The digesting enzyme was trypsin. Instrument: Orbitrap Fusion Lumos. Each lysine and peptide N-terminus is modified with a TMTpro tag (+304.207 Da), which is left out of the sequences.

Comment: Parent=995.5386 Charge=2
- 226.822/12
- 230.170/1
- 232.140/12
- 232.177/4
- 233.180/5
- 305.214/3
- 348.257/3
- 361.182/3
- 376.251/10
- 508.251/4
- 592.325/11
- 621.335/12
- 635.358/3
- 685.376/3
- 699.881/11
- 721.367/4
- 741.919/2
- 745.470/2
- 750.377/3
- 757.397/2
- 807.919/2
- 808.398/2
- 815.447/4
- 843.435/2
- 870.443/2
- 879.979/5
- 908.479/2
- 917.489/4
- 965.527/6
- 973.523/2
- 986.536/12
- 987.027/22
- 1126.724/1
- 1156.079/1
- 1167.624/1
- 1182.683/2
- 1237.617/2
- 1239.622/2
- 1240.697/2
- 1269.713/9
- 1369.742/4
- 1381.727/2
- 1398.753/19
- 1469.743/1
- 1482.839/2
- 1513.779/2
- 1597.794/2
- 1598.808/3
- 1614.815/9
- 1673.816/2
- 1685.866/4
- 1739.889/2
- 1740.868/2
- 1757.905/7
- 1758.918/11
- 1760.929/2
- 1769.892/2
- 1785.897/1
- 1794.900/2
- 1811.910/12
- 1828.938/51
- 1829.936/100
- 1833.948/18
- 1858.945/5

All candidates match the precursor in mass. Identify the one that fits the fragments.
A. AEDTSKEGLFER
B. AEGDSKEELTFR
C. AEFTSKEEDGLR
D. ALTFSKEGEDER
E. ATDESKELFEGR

Answer: E, ATDESKELFEGR.

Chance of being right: 0.99
Matched peaks: {"prec-NH3++": 987.027, "y9+": 1398.753, "y2+": 232.140, "y5+": 621.335, "prec-H2O++": 986.536, "b3+": 592.325, "y9++": 699.881, "b1+": 376.251, "y11+": 1614.815, "y8+": 1269.713, "b10++": 879.979, "y4+": 508.251, "b7+": 1369.742, "b9++": 815.447, "b4+": 721.367, "a1+": 348.257, "y8++": 635.358, "y6+": 750.377, "tag ion": 305.214, "y11-NH3+ iso1": 1598.808, "y3+": 361.182, "b7++": 685.376, "y11-NH3+": 1597.794, "b8++": 741.919, "y10+": 1513.779, "y7+": 1182.683, "b11++": 908.479, "b8+": 1482.839, "y10++": 757.397, "y11++": 807.919, "y9-NH3+": 1381.727, "b5+": 808.398, "b6+": 1240.697}